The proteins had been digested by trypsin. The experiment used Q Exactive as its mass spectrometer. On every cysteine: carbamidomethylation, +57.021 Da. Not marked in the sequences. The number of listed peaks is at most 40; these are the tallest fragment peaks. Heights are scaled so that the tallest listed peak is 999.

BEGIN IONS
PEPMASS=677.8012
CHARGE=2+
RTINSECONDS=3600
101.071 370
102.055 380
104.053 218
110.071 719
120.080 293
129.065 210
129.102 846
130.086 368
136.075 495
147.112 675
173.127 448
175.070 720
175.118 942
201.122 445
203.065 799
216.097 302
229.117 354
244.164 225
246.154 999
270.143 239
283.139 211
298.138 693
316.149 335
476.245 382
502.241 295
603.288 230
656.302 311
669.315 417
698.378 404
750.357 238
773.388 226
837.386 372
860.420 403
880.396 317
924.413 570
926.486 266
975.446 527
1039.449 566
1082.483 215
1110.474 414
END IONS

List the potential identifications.
DSLDSSFTHAM(+15.99)K, 99%

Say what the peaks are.
104.053,M immonium
110.071,H immonium
120.080,F immonium
129.102,y1-H2O
130.086,y1-NH3
147.112,y1
173.127,internal SL-CO
175.070,a2
201.122,internal SL
203.065,b2
229.117,internal LD
298.138,b3-H2O
316.149,b3
502.241,y4
603.288,y5
750.357,y6
773.388,y7-CH4SO
837.386,y7
860.420,y8-CH4SO
924.413,y8
975.446,y9-CH4SO
1039.449,y9

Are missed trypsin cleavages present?
No, none.